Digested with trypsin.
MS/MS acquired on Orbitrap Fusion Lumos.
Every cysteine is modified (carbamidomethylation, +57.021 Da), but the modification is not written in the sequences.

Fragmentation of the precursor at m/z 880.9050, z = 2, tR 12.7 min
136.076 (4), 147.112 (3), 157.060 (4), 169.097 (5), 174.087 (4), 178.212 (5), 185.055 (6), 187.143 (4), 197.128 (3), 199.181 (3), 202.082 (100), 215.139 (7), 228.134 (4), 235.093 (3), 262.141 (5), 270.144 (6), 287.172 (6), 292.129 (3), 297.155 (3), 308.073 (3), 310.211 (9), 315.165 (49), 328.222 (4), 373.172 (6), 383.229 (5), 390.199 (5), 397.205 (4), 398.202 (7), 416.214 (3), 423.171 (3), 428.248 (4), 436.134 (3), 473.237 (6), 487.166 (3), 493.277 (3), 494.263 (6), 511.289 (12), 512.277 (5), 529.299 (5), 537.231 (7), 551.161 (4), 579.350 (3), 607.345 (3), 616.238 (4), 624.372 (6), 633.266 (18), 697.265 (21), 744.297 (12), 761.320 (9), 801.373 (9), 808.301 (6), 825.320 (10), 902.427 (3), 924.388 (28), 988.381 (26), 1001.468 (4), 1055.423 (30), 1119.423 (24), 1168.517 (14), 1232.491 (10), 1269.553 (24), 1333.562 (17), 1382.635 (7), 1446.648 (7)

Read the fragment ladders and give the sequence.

Precursor m/z = 880.9050, charge = 2+, neutral mass = 1759.795 Da.

The y ladder begins at 19.018 (water plus a proton) and is read from the C-terminus:
y1 147.112: +128.094 = K
y2 262.141: +115.029 = D
y3 390.199: +128.058 = Q
y4 537.231: +147.032 = M(+15.99)
y5 697.265: +160.034 = C(+57.02)
y6 825.320: +128.055 = Q
y7 988.381: +163.061 = Y
y8 1119.423: +131.042 = M
y9 1232.491: +113.068 = L/I
What remains between the final y ion and the whole peptide (MH+)? 528.31 = unidentified residues

b series, read from the N-terminus, beginning at a proton (1.007):
b2 202.082: +201.075 = a gap, perhaps N + S
b3 315.165: +113.083 = L/I
b4 428.248: +113.083 = L/I
b5 529.299: +101.051 = T

What the steps support is [gap 201.075]LLTLMYQCM(ox)QDK; they leave the rest open. L is written for L/I.

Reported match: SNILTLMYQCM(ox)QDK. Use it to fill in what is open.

Gap 201.075 -> SN (201.075)
Its calculated mass is 1759.794 Da, and the precursor gives 1759.795.

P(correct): 99%
Annotated peaks: y1 +K 147.112, y2 +D 262.141, y3 +Q 390.199, y4 +M(ox) 537.231, y5 +C 697.265, y6 +Q 825.320, y7 +Y 988.381, y8 +M 1119.423, y9 +L 1232.491, y10 +T 1333.562, y11 +L 1446.648, b2 +SN 202.082, b3 +I 315.165, b4 +L 428.248, b5 +T 529.299, y3-NH3 373.172, y4-CH4SO 473.237, y5-CH4SO 633.266, y6-CH4SO 761.320, y6-NH3 808.301, y7-CH4SO 924.388, y8-CH4SO 1055.423, y10-CH4SO 1269.553, y11-CH4SO 1382.635, b2-NH3 185.055, b3-H2O 297.155, b5-H2O 511.289, b5-NH3 512.277, b6-H2O 624.372, a2 174.087, a3 287.172, internal-LT-CO 187.143, internal-LT-H2O 197.128, internal-LT 215.139, internal-NI 228.134, internal-YQ 292.129, internal-CM(ox) 308.073, internal-ILT-H2O 310.211, internal-ILT 328.222, internal-MYQ 423.171, internal-QCM(ox) 436.134, internal-CM(ox)QD 551.161, imm(Y) 136.076